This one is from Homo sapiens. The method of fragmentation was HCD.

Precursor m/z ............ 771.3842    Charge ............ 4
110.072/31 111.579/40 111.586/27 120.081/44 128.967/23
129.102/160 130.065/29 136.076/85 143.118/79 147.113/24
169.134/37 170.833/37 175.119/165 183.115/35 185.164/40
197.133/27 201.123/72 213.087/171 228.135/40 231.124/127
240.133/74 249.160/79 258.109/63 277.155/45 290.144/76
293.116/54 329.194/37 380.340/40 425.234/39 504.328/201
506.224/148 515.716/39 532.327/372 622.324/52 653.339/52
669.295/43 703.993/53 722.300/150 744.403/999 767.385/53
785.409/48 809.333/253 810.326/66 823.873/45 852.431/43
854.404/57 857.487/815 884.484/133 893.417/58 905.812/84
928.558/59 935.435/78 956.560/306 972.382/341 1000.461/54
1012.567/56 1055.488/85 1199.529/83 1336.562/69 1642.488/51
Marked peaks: y1 at 175.119, y2 at 290.144, y4 at 506.224, y6 at 722.300, y7 at 809.333, y8 at 972.382, y10 at 1199.529, y11 at 1336.562, y15++ at 935.435, b4 at 532.327, b6 at 744.403, b7 at 857.487, b8 at 956.560, y17-NH3++ at 1055.488, a4 at 504.328, a8 at 928.558, int(PD) at 213.087, int(VQ) at 228.135, int(YL-CO) at 249.160, int(QE) at 258.109, int(YL) at 277.155, int(EY) at 293.116, immonium H at 110.072, immonium Y at 136.076
Best candidate: RYLVPDLVQEYIEKHNLYSSESEDR
Match confidence: 99%
Modified residues: none; Formula: C136H208N36O46; Calculated monoisotopic mass: 3081.5043 Da; Mass error: +1.1 ppm; Explained intensity: 71%; Backbone bonds with an ion: 13 of 24; Protein: Nicotinamide/nicotinic acid mononucleotide adenylyltransferase 1 (NMNAT1, Q9HAN9); Location: 237-261; Protein's organism: Homo sapiens